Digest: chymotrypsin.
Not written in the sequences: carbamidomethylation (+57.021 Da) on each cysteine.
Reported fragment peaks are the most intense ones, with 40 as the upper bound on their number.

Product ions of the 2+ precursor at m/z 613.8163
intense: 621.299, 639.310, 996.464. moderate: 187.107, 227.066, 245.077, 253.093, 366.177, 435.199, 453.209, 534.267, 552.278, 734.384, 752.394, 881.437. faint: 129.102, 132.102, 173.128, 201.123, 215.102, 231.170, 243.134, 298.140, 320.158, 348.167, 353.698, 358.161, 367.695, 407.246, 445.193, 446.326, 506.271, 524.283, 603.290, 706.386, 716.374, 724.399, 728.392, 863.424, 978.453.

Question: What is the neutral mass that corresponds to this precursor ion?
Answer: 1225.618 Da = 2 × (m/z − 1.00728).

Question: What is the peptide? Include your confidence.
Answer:
  HDLSVSLEDVL (confidence 0.99)

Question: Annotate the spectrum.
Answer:
132.102 → y1 +L
231.170 → y2 +V
253.093 → b2 +HD
366.177 → b3 +L
453.209 → b4 +S
552.278 → b5 +V
639.310 → b6 +S
320.158 → b6++
752.394 → b7 +L
881.437 → b8 +E
996.464 → b9 +D
348.167 → b3-H2O
435.199 → b4-H2O
534.267 → b5-H2O
621.299 → b6-H2O
734.384 → b7-H2O
367.695 → b7-H2O++
863.424 → b8-H2O
978.453 → b9-H2O
524.283 → a5
724.399 → a7
173.128 → int(LS-CO)
187.107 → int(SV)
201.123 → int(LS)
215.102 → int(DV)
227.066 → int(ED-H2O)
243.134 → int(LE)
245.077 → int(ED)
358.161 → int(LED)
445.193 → int(SLED)

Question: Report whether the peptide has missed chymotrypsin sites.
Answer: 2, after L3 and L7.